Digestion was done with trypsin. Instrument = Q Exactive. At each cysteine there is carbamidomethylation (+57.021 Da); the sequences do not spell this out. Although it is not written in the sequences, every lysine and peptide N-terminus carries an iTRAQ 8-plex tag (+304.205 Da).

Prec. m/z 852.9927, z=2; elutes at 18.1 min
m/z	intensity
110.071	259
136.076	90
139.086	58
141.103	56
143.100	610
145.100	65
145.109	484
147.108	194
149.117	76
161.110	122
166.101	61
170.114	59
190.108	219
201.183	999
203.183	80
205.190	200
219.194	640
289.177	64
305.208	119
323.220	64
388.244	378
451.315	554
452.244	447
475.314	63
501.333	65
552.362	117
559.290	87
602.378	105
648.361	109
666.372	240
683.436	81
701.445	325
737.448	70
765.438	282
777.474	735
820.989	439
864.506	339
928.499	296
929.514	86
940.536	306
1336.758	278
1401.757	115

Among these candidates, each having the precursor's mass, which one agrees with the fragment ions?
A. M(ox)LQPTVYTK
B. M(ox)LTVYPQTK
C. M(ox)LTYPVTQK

B, peptide M(ox)LTVYPQTK. Matching the b and y ions to the spectrum gives 3 for A, 8 for B and 3 for C.

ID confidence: high, 99%
Ions assigned: y1 = 451.315, y2 = 552.362, y4 = 777.474, y5 = 940.536, b1 = 452.244, b3 = 666.372, b4 = 765.438, b5 = 928.499, b2-64 = 501.333, b3-64 = 602.378, b3-18 = 648.361, b4-64 = 701.445, b5-64 = 864.506, a4 = 737.448, parent-64^2 = 820.989, Imm-Y = 136.076, whole tag = 305.208